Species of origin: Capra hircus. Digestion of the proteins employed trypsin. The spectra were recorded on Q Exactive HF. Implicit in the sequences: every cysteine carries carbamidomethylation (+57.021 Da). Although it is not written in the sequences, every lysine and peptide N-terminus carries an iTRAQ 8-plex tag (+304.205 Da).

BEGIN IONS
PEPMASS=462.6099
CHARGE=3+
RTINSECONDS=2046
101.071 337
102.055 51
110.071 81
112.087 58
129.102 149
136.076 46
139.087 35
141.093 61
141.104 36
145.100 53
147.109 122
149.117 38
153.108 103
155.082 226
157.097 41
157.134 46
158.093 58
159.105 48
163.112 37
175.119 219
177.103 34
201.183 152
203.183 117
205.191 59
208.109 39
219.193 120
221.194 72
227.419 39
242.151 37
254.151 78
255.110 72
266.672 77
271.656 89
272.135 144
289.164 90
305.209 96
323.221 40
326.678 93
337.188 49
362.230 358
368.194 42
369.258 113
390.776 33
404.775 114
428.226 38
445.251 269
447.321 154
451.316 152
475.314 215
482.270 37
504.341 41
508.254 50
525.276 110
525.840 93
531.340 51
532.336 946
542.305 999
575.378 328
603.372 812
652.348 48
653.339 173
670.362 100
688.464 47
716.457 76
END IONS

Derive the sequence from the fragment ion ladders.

Charge 3+ and m/z 462.6099 put the neutral mass of the precursor at 1384.808 Da.

The y-ion series, read from the C-terminus, with a start of 19.018 (water plus a proton):
y1 175.119: +156.101 = R
y2 289.164: +114.045 = N
y? 445.251: +156.087 = a gap (could be R, or G + V, in either order)
y? 542.305: +97.054 = P
y? 670.362: +128.057 = Q
What remains between the final y ion and the whole peptide (MH+)? 715.45 = a stretch of undetermined residues

b-ion ladder, read starting at the N-terminus, from a single proton (1.007):
b1 362.230: +361.223 = G with the terminal +304.21
b2 475.314: +113.084 = L/I
b3 532.336: +57.022 = G
b4 603.372: +71.036 = A
b5 716.457: +113.085 = L/I

Putting the steps together: GLGALQP<156.087>NR. This is not a full sequence. Each L may be isoleucine.

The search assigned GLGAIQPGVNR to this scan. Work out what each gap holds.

- GV: calculated 156.090, observed 156.087
Total: 1384.809 Da calculated, 1384.808 Da from the precursor.

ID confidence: very high
Assigned peaks: [(175.119, "y1"), (289.164, "y2"), (445.251, "y4"), (542.305, "y5"), (271.656, "y5++"), (670.362, "y6"), (362.230, "b1"), (475.314, "b2"), (532.336, "b3"), (603.372, "b4"), (716.457, "b5"), (158.093, "y1-NH3"), (272.135, "y2-NH3"), (428.226, "y4-NH3"), (525.276, "y5-NH3"), (653.339, "y6-NH3"), (447.321, "a2"), (504.341, "a3"), (575.378, "a4"), (688.464, "a5"), (129.102, "int(GV-CO)"), (155.082, "int(PG)"), (157.097, "int(GV)"), (242.151, "int(IQ)"), (254.151, "int(PGV)"), (368.194, "int(PGVN)"), (101.071, "immonium Q"), (112.087, "immonium R-NH3")]